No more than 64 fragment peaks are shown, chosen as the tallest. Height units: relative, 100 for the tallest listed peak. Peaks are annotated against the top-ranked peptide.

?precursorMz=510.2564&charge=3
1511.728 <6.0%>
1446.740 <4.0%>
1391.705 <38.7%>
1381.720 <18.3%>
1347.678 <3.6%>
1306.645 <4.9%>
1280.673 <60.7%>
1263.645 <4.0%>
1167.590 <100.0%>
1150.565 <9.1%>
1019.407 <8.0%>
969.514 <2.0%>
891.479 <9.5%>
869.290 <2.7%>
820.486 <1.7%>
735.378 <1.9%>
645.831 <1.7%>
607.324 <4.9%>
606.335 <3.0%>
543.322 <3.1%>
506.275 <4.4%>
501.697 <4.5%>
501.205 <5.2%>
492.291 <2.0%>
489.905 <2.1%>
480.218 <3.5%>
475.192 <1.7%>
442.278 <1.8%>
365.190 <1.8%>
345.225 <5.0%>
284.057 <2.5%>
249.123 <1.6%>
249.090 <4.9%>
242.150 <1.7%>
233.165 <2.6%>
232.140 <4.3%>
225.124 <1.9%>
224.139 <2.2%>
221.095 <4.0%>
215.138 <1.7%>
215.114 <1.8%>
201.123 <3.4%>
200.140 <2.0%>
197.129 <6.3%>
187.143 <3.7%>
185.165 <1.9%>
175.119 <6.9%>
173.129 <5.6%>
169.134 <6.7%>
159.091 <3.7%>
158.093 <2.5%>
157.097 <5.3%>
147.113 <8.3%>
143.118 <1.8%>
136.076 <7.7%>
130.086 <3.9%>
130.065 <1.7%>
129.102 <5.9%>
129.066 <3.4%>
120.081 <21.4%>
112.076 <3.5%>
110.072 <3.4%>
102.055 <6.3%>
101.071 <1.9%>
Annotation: {"y(1) +R": 175.119, "y(2) +G": 232.140, "y(3) +L": 345.225, "y(4) +F": 492.291, "y(5) +N": 606.335, "y(6) +E": 735.378, "y(7) +R": 891.479, "y(9) +FE": 1167.590, "y(10) +I": 1280.673, "y(11) +T": 1381.720, "b(2) +M[+15.9949]T": 249.090, "y(1)-NH3": 158.093, "y(2)-NH3": 215.114, "y(9)-NH3": 1150.565, "y(10)-NH3": 1263.645, "a(2)": 221.095, "int TI-CO": 187.143, "int TI-H2O": 197.129, "int TI": 215.138, "imm. E": 102.055, "imm. F": 120.081}
Possible peptides:
  M[+15.9949]TIFERENFLGR | 0.99
Modified residues: oxidation on M1; Share of listed intensity explained: 59%; Backbone bonds with an ion: 10 of 11; Protein match: Crystallin, beta A1, like 1 (cryba1l1, A0A8M1N5I8); Measured neutral mass: 1527.747 Da; Order not shown by the fragments: F4-E5

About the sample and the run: Taxon: Danio rerio. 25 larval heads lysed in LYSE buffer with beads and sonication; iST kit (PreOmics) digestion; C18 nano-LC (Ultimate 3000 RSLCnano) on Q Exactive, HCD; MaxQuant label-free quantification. Sample conditions: material: larval heads. Protein digestion was performed with trypsin. Measured on Q Exactive. Peaks come from MaxQuant's processed lists, in which most multiply charged fragments are given as 1+.